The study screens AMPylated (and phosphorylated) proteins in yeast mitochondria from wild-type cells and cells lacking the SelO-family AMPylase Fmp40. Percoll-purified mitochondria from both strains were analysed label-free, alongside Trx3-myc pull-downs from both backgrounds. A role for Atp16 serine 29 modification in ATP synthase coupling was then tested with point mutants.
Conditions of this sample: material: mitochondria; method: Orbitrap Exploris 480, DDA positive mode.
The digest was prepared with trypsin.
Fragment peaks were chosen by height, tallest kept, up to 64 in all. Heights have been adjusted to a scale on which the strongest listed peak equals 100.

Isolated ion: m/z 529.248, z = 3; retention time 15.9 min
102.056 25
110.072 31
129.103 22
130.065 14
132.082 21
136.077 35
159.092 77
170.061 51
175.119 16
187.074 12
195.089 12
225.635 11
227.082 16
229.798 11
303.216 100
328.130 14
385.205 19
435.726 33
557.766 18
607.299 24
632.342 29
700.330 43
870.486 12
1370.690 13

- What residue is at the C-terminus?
  That is arginine (R).

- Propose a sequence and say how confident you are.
  WGEVEDTHDVDKR [near certain]

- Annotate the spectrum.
  175.119: y1 +R, 303.216: y2 +K, 632.342: y5 +DVD, 385.205: y6++ +H, 435.726: y7++ +T, 557.766: y9++ +ED, 607.299: y10++ +V, 700.330: y12++ +GE, 187.074: int GE, 102.056: immonium E, 110.072: immonium H, 159.092: immonium W

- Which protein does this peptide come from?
  Protein ATP12, mitochondrial (ATP12, P22135), residues 297 to 309.

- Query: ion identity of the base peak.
  m/z 303.216 corresponds to y2, i.e. the last 2 residues (KR), charge 1+.